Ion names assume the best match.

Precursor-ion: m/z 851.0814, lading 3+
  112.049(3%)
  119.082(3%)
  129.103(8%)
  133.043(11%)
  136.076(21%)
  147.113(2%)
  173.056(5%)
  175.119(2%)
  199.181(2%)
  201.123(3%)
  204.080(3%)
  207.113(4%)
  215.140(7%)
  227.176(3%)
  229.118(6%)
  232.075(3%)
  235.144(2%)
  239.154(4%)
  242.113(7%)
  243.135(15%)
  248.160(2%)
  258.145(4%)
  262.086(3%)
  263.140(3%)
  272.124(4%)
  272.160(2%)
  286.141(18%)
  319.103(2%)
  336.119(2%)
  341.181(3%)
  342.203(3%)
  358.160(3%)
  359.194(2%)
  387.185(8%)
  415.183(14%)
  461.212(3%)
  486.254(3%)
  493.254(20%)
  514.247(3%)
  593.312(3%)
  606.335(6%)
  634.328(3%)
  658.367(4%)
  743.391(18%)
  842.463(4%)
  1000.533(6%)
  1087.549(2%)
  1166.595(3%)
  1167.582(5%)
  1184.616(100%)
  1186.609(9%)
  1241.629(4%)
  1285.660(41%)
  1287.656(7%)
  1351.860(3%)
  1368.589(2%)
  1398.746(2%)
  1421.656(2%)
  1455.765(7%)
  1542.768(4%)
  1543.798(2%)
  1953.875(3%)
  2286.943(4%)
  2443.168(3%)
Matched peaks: 133.043 Imm-C(cam) | 136.076 Imm-Y | 173.056 b2 | 175.119 y1 | 201.123 int TV | 204.080 int C[+57.0215]A-CO | 215.140 int IT | 229.118 int DL | 232.075 int C[+57.0215]A | 235.144 int VY-CO | 242.113 int PSG | 243.135 int LE | 258.145 a3 | 262.086 int TC[+57.0215] | 263.140 int VY | 272.160 int GIT | 286.141 b3 | 342.203 int LEV | 358.160 int DLE | 359.194 int SGIT | 387.185 a4 | 415.183 b4 | 486.254 a5 | 493.254 y4 | 514.247 b5 | 606.335 y5 | 634.328 y12-H2O²⁺ | 743.391 y6 | 842.463 y7 | 1000.533 y9 | 1087.549 y10 | 1166.595 y11-H2O | 1167.582 y11-NH3 | 1184.616 y11 | 1285.660 y12 | 1398.746 y13 | 1455.765 y14
Interpretation: GDLEVYTC[+57.0215]ASGITPSGTVHIGNFR
Match confidence: 0.99
PTMs: carbamidomethylation on C8
Chemical formula: C110H171N31O37S
Calculated monoisotopic mass: 2550.2173 Da
Explained intensity: 80%
Bond coverage: 15 of 23
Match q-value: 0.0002
From protein: Lysine--tRNA ligase (lysK, S6A0Z2)
Residues the ladder does not order: G1-D2, Y6-S10, G16-T17, G21-F23

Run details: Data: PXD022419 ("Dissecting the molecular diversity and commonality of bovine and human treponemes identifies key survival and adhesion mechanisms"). Recorded for this sample: organism: Treponema pedis; material: cell pellet. Enzyme: trypsin. Spectra were acquired on Q Exactive.